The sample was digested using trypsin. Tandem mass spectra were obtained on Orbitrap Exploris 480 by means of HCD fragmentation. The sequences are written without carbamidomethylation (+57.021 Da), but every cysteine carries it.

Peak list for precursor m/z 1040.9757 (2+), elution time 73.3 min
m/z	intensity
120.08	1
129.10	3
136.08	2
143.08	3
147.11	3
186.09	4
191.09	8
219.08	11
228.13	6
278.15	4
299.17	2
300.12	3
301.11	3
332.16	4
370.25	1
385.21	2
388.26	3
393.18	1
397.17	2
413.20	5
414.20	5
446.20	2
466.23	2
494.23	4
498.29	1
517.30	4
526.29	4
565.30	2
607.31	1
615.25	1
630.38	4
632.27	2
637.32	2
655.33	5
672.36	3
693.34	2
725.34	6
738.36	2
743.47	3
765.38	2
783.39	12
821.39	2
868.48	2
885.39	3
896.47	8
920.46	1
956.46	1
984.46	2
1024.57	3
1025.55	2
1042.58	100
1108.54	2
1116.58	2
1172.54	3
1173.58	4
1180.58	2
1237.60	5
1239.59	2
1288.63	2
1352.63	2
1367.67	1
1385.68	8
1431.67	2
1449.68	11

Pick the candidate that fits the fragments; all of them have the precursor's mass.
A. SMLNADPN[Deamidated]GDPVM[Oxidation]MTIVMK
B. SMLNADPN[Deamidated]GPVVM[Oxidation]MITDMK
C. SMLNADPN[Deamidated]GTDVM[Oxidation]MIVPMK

The answer is B.

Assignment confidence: 0.90
Other contenders: SMLNADPN[Deamidated]GPVVMM[Oxidation]ITDMK [0.05]
Fragment matches, assuming the first:
y1-H2O 129.10
y1 147.11
a2 191.09
b2 219.08
y2 278.15
LNA internal 299.17
NAD internal 301.11
b3 332.16
y3 393.18
LNAD internal 414.20
b4 446.20
PN[Deamidated]GPV internal 466.23
y4 494.23
PN[Deamidated]GPVV internal 565.30
y5 607.31
b6-NH3 615.25
b6 632.27
y13-CH4SO++ 693.34
y13++ 725.34
y6 738.36
y7-CH4SO 821.39
y7 885.39
y8-CH4SO 920.46
y8 984.46
y10-CH4SO 1116.58
y10 1180.58
y11 1237.60
y12-CH4SO 1288.63
y12 1352.63
y13-CH4SO 1385.68
y13-H2O 1431.67
y13 1449.68